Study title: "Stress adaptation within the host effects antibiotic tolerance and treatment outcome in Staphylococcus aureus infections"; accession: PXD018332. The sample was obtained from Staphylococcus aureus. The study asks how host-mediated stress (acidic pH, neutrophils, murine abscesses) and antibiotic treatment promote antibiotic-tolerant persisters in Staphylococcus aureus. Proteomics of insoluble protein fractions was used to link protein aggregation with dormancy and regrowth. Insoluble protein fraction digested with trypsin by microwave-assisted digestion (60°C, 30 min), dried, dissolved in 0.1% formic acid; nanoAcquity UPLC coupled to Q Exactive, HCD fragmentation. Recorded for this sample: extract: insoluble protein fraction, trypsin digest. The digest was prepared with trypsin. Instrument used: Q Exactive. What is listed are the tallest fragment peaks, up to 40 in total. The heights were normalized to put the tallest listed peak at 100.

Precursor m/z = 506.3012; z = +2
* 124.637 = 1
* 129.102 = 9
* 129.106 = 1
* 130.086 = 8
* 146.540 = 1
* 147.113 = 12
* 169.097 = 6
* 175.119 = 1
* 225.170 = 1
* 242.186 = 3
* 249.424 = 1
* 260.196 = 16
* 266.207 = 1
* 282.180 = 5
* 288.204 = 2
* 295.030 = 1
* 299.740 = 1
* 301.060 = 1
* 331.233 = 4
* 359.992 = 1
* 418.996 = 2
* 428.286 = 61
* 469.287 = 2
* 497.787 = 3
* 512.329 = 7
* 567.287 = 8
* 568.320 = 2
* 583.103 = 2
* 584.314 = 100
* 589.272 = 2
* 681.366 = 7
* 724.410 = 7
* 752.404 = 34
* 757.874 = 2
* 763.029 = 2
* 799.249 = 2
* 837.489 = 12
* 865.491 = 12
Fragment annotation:
147.113  y1
260.196  y2
331.233  y3
428.286  y4
469.287  b4
584.314  b5
681.366  b6
752.404  b7
865.491  b8
129.102  y1-H2O
130.086  y1-NH3
242.186  y2-H2O
837.489  y8-H2O
567.287  b5-NH3
724.410  a7
497.787  p-NH3²⁺
169.097  internal PA
282.180  internal PAL
First choice: RLAQDPALK, 99%
Calculated monoisotopic mass: 1010.5873 Da; Backbone bonds with an ion: 5 of 8; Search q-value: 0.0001; Neutral mass: 1010.588 Da; Residues the ladder does not order: R1-Q4